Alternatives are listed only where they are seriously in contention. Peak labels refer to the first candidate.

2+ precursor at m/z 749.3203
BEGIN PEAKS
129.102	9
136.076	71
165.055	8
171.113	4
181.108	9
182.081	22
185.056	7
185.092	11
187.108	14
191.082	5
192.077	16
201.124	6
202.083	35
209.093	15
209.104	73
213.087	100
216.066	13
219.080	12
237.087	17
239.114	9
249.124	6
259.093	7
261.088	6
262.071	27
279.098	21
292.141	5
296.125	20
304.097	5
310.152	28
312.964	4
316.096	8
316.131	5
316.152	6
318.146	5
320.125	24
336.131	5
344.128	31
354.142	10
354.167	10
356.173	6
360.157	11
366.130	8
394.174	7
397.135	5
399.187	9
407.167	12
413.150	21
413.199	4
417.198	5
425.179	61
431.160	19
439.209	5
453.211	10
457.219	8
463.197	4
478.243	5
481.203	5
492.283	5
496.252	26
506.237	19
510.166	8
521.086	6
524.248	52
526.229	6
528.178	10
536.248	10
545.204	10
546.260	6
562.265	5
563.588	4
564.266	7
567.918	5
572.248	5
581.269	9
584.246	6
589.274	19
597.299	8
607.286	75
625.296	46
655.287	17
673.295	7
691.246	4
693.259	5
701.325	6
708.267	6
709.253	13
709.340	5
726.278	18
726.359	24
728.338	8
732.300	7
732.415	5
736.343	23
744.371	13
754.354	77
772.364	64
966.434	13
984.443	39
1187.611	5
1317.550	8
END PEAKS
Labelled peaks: 136.076 [imm(Y)] | 181.108 [a2] | 182.081 [y1] | 185.092 [int(PD-CO)] | 201.124 [int(VT)] | 202.083 [int(SN)] | 209.104 [b2] | 213.087 [int(PD)] | 219.080 [int(MS)] | 239.114 [int(HT)] | 249.124 [int(TF)] | 279.098 [y2-NH3] | 292.141 [b3-H2O] | 296.125 [y2] | 310.152 [b3] | 316.152 [int(TDV)] | 336.131 [int(HTD-H2O)] | 344.128 [int(PDM)] | 354.142 [int(HTD)] | 360.157 [int(FPD)] | 366.130 [y3-NH3] | 407.167 [b4-H2O] | 417.198 [int(TDVT)] | 425.179 [b4] | 431.160 [int(PDMS)] | 453.211 [int(HTDV)] | 496.252 [a5] | 506.237 [b5-H2O] | 524.248 [b5] | 545.204 [int(PDMSN)] | 597.299 [a6] | 607.286 [b6-H2O] | 625.296 [b6] | 708.267 [y6-H2O] | 709.253 [y6-NH3] | 726.278 [y6] | 744.371 [a7] | 754.354 [b7-H2O] | 772.364 [b7] | 966.434 [b9-H2O] | 984.443 [b9]
First choice: AHTDVTFPDMSNY, 0.99
PTMs: none
Chemical formula: C65H92N16O23S
Calculated monoisotopic mass: 1496.6242 Da
Measured neutral mass: 1496.626 Da
Residues whose order the peaks leave open: A1-H2, P8-D9, M10-S11

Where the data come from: Sample: Caenorhabditis elegans. The sample: strain: syp-4::ha(ie29); gfp::cosa-1(meIs8); genotype: HA-tagged SYP-4, GFP-tagged COSA-1; material: meiotic nuclei from germline; time: young adult (48 hours after L1); medium: peptone-enriched nematode growth medium with E. coli OP50; treatment: bait: anti-HA antibody (SYP-4::HA); extract: anti-HA immunoprecipitation, in-gel digestion. Enzyme used for proteolysis: chymotrypsin.